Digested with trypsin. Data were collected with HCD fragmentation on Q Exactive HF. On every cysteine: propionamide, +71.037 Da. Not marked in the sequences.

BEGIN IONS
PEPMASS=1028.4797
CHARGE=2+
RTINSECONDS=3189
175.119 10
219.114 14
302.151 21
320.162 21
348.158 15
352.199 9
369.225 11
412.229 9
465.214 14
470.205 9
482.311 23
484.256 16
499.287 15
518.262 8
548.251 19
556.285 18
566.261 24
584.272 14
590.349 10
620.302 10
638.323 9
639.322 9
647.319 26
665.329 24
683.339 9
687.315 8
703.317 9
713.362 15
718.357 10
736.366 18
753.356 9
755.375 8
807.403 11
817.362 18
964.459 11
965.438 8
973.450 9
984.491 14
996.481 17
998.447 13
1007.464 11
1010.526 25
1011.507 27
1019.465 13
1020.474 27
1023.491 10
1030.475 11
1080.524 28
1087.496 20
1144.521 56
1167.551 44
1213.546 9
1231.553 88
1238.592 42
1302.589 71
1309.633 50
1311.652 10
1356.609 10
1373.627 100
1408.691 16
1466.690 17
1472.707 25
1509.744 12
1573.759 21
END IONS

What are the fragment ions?
412.229: y3 +HQK; 556.285: y5 +GS; 703.317: y6 +M[Oxidation]; 817.362: y7 +N; 973.450: y9 +GV; 1030.475: y10 +G; 1087.496: y11 +G; 1144.521: y12 +G; 1231.553: y13 +S; 1302.589: y14 +A; 1373.627: y15 +A; 687.315: y15^2; 1472.707: y16 +V; 1573.759: y17 +T; 219.114: b2 +AF; 320.162: b3 +T; 584.272: b5 +YT; 683.339: b6 +V; 639.322: y6-CH4SO; 1023.491: y11-CH4SO; 1080.524: y12-CH4SO; 1167.551: y13-CH4SO; 1213.546: y13-H2O; 1238.592: y14-CH4SO; 1309.633: y15-CH4SO; 1356.609: y15-NH3; 1408.691: y16-CH4SO; 1509.744: y17-CH4SO; 302.151: b3-H2O; 465.214: b4-H2O; 566.261: b5-H2O; 665.329: b6-H2O; 736.366: b7-H2O; 807.403: b8-H2O; 996.481: precursor-CH4SO^2; 1019.465: precursor-H2O^2

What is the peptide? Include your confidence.
AFTYTVAASGGGGVNM[Oxidation]GSHQK
Reliability: secure
Other candidates: -

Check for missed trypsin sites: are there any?
None were missed.

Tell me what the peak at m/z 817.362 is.
m/z 817.362: y7, the last 7 residues (NMGSHQK), charge 1+.

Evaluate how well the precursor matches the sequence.
We calculate m/z 1028.4813, so the error is -1.5 ppm.

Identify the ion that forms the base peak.
At m/z 1373.627 the ion is y15, which denotes the last 15 residues (AASGGGGVNMGSHQK), charge 1+.